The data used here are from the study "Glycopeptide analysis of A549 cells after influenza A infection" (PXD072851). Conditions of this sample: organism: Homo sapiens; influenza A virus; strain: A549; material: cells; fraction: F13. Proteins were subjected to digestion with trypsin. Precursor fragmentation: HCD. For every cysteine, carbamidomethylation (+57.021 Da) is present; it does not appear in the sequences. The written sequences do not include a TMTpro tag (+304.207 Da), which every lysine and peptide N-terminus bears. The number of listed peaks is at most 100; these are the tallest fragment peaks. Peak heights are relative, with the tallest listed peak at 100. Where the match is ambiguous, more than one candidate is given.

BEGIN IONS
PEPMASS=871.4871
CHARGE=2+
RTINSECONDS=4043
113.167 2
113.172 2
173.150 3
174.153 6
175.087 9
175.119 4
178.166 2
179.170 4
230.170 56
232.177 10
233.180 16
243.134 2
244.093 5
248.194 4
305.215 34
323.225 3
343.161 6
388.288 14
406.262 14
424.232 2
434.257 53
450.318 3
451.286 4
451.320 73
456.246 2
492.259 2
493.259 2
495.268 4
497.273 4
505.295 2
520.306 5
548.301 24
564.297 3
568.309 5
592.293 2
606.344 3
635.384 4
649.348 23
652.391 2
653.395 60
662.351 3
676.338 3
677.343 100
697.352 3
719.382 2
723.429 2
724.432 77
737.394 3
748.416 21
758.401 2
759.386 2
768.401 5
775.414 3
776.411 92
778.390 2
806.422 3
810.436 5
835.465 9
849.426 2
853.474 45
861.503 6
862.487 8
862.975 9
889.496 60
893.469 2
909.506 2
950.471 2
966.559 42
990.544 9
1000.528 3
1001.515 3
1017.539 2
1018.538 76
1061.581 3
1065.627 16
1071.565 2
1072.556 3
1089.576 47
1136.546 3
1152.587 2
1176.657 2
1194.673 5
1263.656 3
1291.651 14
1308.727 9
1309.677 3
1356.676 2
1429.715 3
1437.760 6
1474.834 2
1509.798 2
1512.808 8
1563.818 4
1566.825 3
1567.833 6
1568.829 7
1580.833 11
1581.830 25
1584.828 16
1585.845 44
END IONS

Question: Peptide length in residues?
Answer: The peptide has 9 residues.

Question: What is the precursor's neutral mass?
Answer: With 1.00728 as the proton mass, (m/z − 1.00728) × 2 = 1740.960 Da.

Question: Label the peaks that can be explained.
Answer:
451.320,y1
653.395,y2
724.432,y3
853.474,y4
966.559,y5
1065.627,y6
1194.673,y7
434.257,b1
548.301,b2
677.343,b3
776.411,b4
889.496,b5
1018.538,b6
1089.576,b7
1291.651,b8
635.384,y2-H2O
835.465,y4-H2O
1176.657,y7-H2O
758.401,b4-H2O
759.386,b4-NH3
1000.528,b6-H2O
1001.515,b6-NH3
1071.565,b7-H2O
1072.556,b7-NH3
406.262,a1
520.306,a2
649.348,a3
748.416,a4
861.503,a5
990.544,a6
1061.581,a7
1263.656,a8
862.487,p-H2O++
862.975,p-NH3++
243.134,internal LE
244.093,internal NE
343.161,internal NEV
456.246,internal NEVL
305.215,tag ion

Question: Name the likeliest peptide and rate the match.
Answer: ENEVLEAW(+15.99)K, probable, 90%

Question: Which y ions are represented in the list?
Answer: y1, y2, y3, y4, y5, y6 and y7.

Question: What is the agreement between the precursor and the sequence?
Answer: That is an error of +3.0 ppm, since the calculated m/z is 871.4844.

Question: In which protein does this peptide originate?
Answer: Spectrin beta chain, non-erythrocytic 1 (SPTBN1, Q01082, Homo sapiens), residues 1886 to 1894.